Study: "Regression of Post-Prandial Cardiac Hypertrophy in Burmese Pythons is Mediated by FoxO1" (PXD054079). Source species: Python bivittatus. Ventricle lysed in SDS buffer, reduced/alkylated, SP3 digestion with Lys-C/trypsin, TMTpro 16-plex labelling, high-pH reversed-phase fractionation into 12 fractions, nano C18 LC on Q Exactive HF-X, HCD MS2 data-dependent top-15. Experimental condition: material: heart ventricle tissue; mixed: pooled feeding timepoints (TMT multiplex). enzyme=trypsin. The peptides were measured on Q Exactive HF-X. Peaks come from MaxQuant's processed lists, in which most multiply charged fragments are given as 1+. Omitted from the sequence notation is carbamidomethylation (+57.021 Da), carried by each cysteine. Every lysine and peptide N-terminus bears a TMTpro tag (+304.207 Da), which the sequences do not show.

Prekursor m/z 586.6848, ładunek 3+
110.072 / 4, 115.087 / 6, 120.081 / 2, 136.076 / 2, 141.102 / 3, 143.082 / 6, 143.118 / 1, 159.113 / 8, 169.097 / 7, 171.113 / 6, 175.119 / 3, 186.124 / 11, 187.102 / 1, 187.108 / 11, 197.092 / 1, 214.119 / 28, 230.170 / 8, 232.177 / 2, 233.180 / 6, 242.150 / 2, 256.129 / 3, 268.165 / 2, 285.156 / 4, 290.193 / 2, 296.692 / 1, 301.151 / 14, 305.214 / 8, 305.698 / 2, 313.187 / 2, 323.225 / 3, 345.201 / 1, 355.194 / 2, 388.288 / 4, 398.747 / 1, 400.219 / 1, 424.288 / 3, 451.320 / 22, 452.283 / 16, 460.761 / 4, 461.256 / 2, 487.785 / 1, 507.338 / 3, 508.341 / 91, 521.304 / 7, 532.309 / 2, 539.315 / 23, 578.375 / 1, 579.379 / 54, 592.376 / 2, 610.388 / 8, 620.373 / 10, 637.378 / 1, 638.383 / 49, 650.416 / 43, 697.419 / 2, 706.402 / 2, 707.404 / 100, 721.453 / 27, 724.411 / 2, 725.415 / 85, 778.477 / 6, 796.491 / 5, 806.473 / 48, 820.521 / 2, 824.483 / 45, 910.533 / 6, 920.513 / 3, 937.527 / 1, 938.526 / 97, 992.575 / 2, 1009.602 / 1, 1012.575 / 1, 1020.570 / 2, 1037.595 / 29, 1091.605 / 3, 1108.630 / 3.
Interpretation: FSVSVNVAAAGK
Estimated confidence: 0.99
Mods: only the fixed ones
Formula: C67[13C]14H134N16[15N]4O22
Calculated mass: 1757.0333 Da
Precursor mass error: -0.4 ppm
Backbone bonds with an ion: 11 of 11
Protein: Inter-alpha-trypsin inhibitor heavy chain H4 isoform X1 (LOC103060470, A0A9F5J9C9)
Residues: 123-134
Organism: Python bivittatus
Precursor neutral mass: 1757.033 Da
Identified fragments:
m/z 451.32: y1
m/z 508.34: y2
m/z 579.38: y3
m/z 290.19: y3^2+
m/z 650.42: y4
m/z 721.45: y5
m/z 820.52: y6
m/z 452.28: b1
m/z 539.32: b2
m/z 638.38: b3
m/z 725.42: b4
m/z 824.48: b5
m/z 938.53: b6
m/z 1037.60: b7
m/z 1108.63: b8
m/z 521.30: b2-H2O
m/z 620.37: b3-H2O
m/z 707.40: b4-H2O
m/z 806.47: b5-H2O
m/z 920.51: b6-H2O
m/z 1020.57: b7-NH3
m/z 1091.61: b8-NH3
m/z 424.29: a1
m/z 610.39: a3
m/z 697.42: a4
m/z 796.49: a5
m/z 910.53: a6
m/z 1009.60: a7
m/z 115.09: AA-CO internal
m/z 143.08: AA internal
m/z 143.12: VA-CO internal
m/z 159.11: SV-CO internal
m/z 169.10: SV-H2O internal
m/z 171.11: VA internal
m/z 186.12: VN-CO internal
m/z 187.11: SV internal
m/z 214.12: VN internal
m/z 242.15: VAA internal
m/z 285.16: NVA internal
m/z 301.15: SVN internal
m/z 313.19: VNV internal
m/z 400.22: VSVN internal
m/z 120.08: immonium F
m/z 305.21: intact tag